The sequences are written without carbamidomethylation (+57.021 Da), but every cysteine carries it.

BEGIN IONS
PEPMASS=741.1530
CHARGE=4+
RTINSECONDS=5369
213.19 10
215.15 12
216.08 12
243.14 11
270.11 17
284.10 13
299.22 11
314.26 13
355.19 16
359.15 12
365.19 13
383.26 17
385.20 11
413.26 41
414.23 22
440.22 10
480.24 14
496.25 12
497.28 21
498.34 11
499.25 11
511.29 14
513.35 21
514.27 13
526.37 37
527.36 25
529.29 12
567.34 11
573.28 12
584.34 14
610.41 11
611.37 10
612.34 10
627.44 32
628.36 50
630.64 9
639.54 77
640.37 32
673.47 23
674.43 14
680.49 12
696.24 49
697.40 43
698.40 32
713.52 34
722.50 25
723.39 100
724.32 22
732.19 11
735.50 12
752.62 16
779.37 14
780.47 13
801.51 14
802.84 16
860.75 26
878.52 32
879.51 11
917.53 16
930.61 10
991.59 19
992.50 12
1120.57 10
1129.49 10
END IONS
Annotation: 385.20 [y3], 513.35 [y4], 628.36 [y5], 639.54 [y11²⁺], 696.24 [y12²⁺], 752.62 [y13²⁺], 802.84 [y14²⁺], 860.75 [y15²⁺], 917.53 [y16²⁺], 1129.49 [b12], 270.11 [y2-H2O], 610.41 [y5-H2O], 284.10 [b3-H2O], 355.19 [b4-H2O], 499.25 [b6-H2O]
Candidates:
1. EGN(+0.98)ASGVSLLEALDTILPPTRPTDKPLR 0.30
Observed mass: 2960.583 Da

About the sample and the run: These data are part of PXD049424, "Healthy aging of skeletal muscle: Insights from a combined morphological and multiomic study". Taxonomy: Homo sapiens. Peptides were generated by digestion with trypsin. Which instrument and fragmentation? Orbitrap Fusion Lumos and HCD. Low-resolution MS/MS; allow 0.5 m/z on fragment masses.